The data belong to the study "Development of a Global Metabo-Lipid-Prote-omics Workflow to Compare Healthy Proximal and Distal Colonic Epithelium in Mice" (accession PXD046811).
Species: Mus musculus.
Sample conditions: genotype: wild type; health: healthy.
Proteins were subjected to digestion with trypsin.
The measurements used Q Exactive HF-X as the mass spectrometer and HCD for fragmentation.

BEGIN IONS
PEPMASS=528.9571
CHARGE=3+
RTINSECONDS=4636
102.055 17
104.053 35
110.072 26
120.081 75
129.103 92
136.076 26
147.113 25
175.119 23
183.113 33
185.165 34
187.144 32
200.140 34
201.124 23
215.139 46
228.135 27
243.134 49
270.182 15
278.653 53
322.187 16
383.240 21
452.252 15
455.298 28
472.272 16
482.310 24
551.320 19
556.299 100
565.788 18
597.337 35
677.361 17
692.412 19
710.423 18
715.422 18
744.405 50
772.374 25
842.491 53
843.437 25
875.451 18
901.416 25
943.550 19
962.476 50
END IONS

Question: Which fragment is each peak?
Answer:
y1 +K: 147.11
y3 +HV: 383.24
y4 +V: 482.31
y5 +D: 597.34
y6 +F: 744.41
y7 +M: 875.45
y8 +S: 962.48
y10^2 +PA: 565.79
b4: 455.30
b7 +PAS: 710.42
y1-H2O: 129.10
b7-H2O: 692.41
imm M: 104.05
imm H: 110.07
imm F: 120.08

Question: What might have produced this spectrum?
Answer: VKINPASMFDVHVK
ID confidence: 99%

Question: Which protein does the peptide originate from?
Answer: Glycogen phosphorylase, brain form (Pygb, Q8CI94), residues 556 to 569.

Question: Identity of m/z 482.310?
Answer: Ion y4 is the peak at m/z 482.310: the last 4 residues (VHVK), charge 1+.

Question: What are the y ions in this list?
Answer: y1, y3, y4, y5, y6, y7, y8 and y10.